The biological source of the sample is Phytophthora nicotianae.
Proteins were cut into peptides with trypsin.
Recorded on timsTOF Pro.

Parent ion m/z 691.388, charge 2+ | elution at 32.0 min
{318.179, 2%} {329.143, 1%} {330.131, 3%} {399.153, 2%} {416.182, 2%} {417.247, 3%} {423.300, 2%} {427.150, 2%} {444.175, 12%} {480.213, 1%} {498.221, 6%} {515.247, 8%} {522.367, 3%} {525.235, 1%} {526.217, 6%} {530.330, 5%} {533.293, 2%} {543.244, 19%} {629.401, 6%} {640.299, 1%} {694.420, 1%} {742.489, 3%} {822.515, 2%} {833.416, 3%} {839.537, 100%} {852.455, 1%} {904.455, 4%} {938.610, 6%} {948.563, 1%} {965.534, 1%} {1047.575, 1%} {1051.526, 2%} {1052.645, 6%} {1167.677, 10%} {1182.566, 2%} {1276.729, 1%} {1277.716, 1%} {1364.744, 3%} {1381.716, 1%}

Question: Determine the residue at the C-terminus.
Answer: Residue: lysine (K).

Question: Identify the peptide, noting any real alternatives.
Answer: DVDNVPIVLVGNK [firm]

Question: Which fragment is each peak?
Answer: y3 +GNK (318.179), y4 +V (417.247), y5 +L (530.330), y6 +V (629.401), y7 +I (742.489), y8 +P (839.537), y9 +V (938.610), y10 +N (1052.645), y11 +D (1167.677), b3 +DVD (330.131), b4 +N (444.175), b5 +V (543.244), b6 +P (640.299), b8 +IV (852.455), b9 +L (965.534), y8-NH3 (822.515), b4-NH3 (427.150), b5-H2O (525.235), b5-NH3 (526.217), b10-NH3 (1047.575), a4 (416.182), a5 (515.247), int(PIVL) (423.300), int(PIVLV) (522.367)
Probably co-isolated: SNMFANWGDITK, 2+, precursor 692.32. Ions: y5 (533.293), y7 (833.416), y8 (904.455), y9 (1051.526), y10 (1182.566)